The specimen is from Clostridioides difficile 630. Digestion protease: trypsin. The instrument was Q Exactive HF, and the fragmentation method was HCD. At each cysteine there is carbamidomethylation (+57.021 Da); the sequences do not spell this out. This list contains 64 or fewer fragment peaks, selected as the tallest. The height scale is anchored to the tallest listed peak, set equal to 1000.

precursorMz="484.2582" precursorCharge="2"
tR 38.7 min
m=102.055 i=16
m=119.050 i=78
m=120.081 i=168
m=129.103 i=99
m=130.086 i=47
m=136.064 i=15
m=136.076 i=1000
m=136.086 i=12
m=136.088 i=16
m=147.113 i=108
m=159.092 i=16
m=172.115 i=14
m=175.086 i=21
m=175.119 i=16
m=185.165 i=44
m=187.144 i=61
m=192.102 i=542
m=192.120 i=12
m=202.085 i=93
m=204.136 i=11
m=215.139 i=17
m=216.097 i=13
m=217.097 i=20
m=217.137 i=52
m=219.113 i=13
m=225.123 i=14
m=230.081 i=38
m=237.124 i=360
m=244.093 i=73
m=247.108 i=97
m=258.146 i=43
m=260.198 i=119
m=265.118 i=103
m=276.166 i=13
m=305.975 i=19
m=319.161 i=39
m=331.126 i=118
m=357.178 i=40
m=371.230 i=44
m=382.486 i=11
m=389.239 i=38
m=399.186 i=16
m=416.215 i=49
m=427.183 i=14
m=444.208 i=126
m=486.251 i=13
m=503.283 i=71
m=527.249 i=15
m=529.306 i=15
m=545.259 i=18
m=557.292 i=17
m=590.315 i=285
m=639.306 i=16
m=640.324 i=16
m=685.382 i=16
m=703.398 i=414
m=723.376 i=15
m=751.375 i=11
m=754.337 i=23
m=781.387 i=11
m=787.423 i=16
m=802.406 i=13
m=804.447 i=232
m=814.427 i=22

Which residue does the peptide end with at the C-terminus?
K (lysine).

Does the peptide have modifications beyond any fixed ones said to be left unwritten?
None to report.

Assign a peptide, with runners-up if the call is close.
1. YTLSNELK [firm, 99%]

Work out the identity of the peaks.
136.076 → imm(Y)
703.398 → y6
237.124 → a2
590.315 → y5
804.447 → y7
444.208 → int(LSNE)
260.198 → y2
331.126 → int(SNE)
147.113 → y1
265.118 → b2
129.103 → y1-H2O
247.108 → b2-H2O
244.093 → int(NE)
503.283 → y4
187.144 → int(TL-CO)
416.215 → int(TLSN)
130.086 → y1-NH3
371.230 → y3-H2O
357.178 → int(NEL)
389.239 → y3
215.139 → int(TL)
685.382 → y6-H2O
787.423 → y7-NH3
102.055 → imm(E)
216.097 → int(NE-CO)
486.251 → y4-NH3

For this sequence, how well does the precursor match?
That is an error of -0.4 ppm, since the calculated m/z is 484.2584.

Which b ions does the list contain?
b2.